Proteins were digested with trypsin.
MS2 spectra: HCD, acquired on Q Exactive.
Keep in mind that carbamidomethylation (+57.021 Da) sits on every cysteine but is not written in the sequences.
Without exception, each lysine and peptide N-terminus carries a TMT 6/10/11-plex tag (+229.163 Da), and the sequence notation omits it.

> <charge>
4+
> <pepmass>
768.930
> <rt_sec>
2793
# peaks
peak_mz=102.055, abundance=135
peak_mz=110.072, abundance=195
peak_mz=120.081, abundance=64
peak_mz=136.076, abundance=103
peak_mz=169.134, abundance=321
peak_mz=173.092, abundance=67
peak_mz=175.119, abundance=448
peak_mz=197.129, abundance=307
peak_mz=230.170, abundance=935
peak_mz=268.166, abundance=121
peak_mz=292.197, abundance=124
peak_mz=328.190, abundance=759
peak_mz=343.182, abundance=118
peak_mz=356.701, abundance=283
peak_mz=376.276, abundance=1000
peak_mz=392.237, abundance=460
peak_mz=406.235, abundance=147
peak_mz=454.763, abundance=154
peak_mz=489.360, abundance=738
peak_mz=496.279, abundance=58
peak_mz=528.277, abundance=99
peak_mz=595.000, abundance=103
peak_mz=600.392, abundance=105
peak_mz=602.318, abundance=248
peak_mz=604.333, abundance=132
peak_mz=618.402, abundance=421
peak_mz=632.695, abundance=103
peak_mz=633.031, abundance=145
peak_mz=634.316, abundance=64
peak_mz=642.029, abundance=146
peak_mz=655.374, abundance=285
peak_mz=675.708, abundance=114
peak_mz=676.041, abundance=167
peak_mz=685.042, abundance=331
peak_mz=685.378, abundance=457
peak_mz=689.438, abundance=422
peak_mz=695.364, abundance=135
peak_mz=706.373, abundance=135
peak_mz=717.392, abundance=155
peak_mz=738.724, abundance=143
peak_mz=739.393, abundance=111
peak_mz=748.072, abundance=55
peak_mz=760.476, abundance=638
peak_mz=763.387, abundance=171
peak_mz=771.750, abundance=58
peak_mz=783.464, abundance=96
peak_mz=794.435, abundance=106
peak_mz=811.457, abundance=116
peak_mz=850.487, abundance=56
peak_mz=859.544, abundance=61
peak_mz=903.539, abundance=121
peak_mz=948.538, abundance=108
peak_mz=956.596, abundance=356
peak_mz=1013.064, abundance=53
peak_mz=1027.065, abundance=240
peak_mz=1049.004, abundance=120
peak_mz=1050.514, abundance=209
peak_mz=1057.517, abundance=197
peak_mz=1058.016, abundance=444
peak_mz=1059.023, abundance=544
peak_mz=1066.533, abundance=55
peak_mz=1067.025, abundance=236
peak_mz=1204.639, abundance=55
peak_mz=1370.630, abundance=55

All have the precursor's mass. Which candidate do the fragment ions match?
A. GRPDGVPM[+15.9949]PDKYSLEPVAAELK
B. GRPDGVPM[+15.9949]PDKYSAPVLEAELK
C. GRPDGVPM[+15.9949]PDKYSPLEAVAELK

Final answer: A, GRPDGVPM[+15.9949]PDKYSLEPVAAELK. Matched ions (b and y): 19 for A, 13 for B and 15 for C.

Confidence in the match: 95%
Explained peaks:
102.06 imm E
136.08 imm Y
169.13 internal VP-CO
197.13 internal VP
230.17 whole tag
268.17 internal PVA
328.19 b4++
356.70 b5++
376.28 y1+
406.24 b6++
454.76 b7++
489.36 y2+
528.28 b8++
600.39 y3-H2O+
618.40 y3+
634.32 b10++
655.37 b4+
689.44 y4+
695.36 b5-NH3+
706.37 b15+++
738.72 b16+++
760.48 y5+
771.75 b17+++
783.46 a6+
794.44 b6-NH3+
811.46 b6+
859.54 y6+
903.54 y12++
956.60 y7+